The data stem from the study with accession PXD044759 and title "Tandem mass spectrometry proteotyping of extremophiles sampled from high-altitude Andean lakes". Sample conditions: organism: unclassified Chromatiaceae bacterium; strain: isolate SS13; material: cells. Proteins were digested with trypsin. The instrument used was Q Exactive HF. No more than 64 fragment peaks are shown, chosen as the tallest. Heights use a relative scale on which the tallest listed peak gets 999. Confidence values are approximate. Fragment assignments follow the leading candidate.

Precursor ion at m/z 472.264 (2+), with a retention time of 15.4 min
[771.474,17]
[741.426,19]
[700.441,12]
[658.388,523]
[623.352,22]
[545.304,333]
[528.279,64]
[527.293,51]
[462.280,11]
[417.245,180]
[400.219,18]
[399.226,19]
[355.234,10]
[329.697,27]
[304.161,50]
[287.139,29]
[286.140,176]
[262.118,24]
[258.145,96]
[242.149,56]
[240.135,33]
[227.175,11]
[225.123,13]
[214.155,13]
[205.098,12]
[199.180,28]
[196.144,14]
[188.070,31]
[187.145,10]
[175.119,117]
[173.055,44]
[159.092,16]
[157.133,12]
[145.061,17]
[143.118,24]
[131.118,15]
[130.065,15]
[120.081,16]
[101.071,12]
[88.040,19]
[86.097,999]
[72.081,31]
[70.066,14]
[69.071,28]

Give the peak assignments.
175.119 (y1), 304.161 (y2), 417.245 (y3), 545.304 (y4), 658.388 (y5), 329.697 (y5++), 771.474 (y6), 173.055 (b2), 286.140 (b3), 399.226 (b4), 400.219 (y3-NH3), 527.293 (y4-H2O), 528.279 (y4-NH3), 88.040 (a1), 145.061 (a2), 258.145 (a3), 199.180 (int IL-CO), 214.155 (int LQ-CO), 227.175 (int IL), 242.149 (int LQ), 355.234 (int ILQ), 86.097 (imm. L/I), 101.071 (imm. Q)

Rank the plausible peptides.
DGILQLER (99%)

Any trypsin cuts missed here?
None present.